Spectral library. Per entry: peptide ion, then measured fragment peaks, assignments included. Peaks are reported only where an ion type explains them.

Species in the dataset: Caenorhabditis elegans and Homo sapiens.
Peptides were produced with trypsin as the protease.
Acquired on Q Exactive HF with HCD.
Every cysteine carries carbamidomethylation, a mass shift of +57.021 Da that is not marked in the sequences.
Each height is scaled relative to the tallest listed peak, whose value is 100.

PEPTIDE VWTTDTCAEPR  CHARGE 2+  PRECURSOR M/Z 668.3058
102.0553 26 imm E
112.0875 14 imm R-NH3
158.0926 9 y1-NH3
159.0918 42 imm W
175.1195 55 y1
255.1452 18 y2-NH3
258.1616 63 a2
272.1715 98 y2
286.1555 58 b2
472.2514 12 y4
632.2758 15 y5
733.3328 44 y6
848.3616 23 y7
949.4049 40 y8
1050.4540 100 y9
Confidence in the match: firm

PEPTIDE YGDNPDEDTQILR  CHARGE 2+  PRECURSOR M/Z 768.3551
112.0875 6 imm R-NH3
136.0758 100 imm Y
158.0925 13 y1-NH3
175.1193 57 y1
185.0924 14 internal PD-CO
193.0970 9 a2
212.1030 7 internal NP
213.0869 14 internal PD
221.0920 16 b2
287.0974 11 internal GDN
288.2028 18 y2
336.1210 21 b3
433.1322 8 b4-NH3
450.1614 6 b4
534.7675 10 y9-H2O²⁺
543.7777 29 y9²⁺
630.3950 30 y5
745.4164 23 y6
874.4668 23 y7
989.5000 23 y8
1068.5292 7 y9-H2O
1086.5435 72 y9
1200.5894 6 y10
1372.6381 8 y12
Confidence in the match: firm